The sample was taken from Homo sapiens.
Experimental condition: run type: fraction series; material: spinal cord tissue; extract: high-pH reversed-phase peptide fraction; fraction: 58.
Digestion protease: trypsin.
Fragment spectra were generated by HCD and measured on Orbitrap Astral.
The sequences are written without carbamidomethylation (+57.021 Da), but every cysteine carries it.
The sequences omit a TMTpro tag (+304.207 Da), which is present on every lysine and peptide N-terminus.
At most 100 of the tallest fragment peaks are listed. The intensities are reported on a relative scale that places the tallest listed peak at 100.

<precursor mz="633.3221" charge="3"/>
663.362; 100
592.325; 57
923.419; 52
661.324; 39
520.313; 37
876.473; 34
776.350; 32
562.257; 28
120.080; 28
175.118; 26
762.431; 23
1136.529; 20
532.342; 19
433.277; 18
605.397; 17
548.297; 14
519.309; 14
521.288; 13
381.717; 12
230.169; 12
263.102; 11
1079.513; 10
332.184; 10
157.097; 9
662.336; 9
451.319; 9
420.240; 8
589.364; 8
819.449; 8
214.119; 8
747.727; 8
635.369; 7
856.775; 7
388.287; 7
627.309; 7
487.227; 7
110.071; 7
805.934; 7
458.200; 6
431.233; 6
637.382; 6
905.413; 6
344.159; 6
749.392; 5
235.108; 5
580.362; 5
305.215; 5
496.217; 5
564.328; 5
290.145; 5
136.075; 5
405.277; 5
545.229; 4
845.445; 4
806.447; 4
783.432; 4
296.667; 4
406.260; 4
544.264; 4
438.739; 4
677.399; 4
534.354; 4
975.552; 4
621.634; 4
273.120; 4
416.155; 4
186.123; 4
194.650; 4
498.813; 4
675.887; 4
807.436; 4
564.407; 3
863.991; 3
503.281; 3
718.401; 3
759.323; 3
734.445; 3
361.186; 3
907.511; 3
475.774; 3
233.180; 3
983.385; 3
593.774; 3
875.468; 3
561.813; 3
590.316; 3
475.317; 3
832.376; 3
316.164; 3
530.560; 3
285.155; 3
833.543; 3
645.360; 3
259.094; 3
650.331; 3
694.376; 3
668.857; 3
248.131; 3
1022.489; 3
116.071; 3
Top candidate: DTAAVGGVFDVSNADR (secure)
Modifications: only the fixed ones
Calculated mass: 1896.9502 Da
Mass error: -3.0 ppm
Backbone bonds with an ion: 14 of 15
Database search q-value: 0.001
Species: Homo sapiens
Precursor neutral mass: 1896.944 Da
What each peak is: 175.118 y1, 290.145 y2, 361.186 y3, 562.257 y5, 661.324 y6, 776.350 y7, 923.419 y8, 1022.489 y9, 1079.513 y10, 1136.529 y11, 420.240 b1, 521.288 b2, 592.325 b3, 663.362 b4, 762.431 b5, 819.449 b6, 876.473 b7, 273.120 y2-NH3, 344.159 y3-NH3, 458.200 y4-NH3, 545.229 y5-NH3, 759.323 y7-NH3, 905.413 y8-H2O, 503.281 b2-H2O, 564.328 a3, 635.369 a4, 157.097 internal VG, 214.119 internal VGG, 235.108 internal FD-CO, 263.102 internal FD, 285.155 internal AVGG, 120.080 F immonium, 305.215 whole tag